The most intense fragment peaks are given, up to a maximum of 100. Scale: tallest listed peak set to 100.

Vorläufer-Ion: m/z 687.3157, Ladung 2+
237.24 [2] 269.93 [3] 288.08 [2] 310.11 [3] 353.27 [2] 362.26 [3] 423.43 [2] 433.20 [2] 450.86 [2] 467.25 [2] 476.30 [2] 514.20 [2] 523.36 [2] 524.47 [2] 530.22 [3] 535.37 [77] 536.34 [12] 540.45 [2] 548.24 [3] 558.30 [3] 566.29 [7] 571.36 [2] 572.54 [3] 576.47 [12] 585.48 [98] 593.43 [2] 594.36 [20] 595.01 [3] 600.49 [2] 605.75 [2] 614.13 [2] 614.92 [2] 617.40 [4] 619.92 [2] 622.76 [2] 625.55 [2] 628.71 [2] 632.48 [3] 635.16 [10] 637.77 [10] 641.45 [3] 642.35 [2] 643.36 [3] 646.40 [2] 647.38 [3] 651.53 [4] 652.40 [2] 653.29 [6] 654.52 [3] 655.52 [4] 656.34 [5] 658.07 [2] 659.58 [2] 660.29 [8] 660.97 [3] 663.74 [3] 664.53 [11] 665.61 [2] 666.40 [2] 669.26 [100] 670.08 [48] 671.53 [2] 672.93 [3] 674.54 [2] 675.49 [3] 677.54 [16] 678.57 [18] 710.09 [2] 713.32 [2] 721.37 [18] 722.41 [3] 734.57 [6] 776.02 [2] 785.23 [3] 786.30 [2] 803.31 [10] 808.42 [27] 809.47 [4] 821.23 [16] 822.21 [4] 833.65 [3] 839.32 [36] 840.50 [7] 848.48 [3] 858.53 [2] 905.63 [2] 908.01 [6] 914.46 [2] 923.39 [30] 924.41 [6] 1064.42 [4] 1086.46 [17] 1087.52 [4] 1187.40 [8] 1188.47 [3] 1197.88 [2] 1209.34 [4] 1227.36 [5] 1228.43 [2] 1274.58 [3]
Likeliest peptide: VSTYDSGEPQYK (99%)
Modifications: none
Formula: C60H88N14O23
Precursor mass error: +1.6 ppm
Explained intensity: 56%
Neutral mass: 1372.617 Da
Peak annotations: 288.08 is b3 | 310.11 is y2 | 433.20 is b4-H2O | 535.37 is y4 | 536.34 is y4 13C | 548.24 is b5-H2O | 566.29 is b5 | 585.48 is y10-H2O++ | 594.36 is y10++ | 635.16 is b6-H2O | 637.77 is y11++ | 646.40 is y5-H2O | 647.38 is y5-NH3 | 653.29 is b6 | 664.53 is y5 | 665.61 is y5 13C | 678.57 is precursor-H2O++ | 721.37 is y6 | 722.41 is y6 13C | 808.42 is y7 | 809.47 is y7 13C | 821.23 is b8-H2O | 822.21 is b8-H2O 13C | 839.32 is b8 | 840.50 is b8 13C | 923.39 is y8 | 924.41 is y8 13C | 1064.42 is b10 | 1086.46 is y9 | 1087.52 is y9 13C | 1274.58 is y11

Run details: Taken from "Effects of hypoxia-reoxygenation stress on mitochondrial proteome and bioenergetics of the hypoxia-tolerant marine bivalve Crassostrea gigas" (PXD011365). Sample origin: Magallana gigas. Experimental condition: material: gill mitochondria. The digesting enzyme was trypsin. Fragmentation | CID. Fragment masses are of low resolution, good to about 0.5 m/z.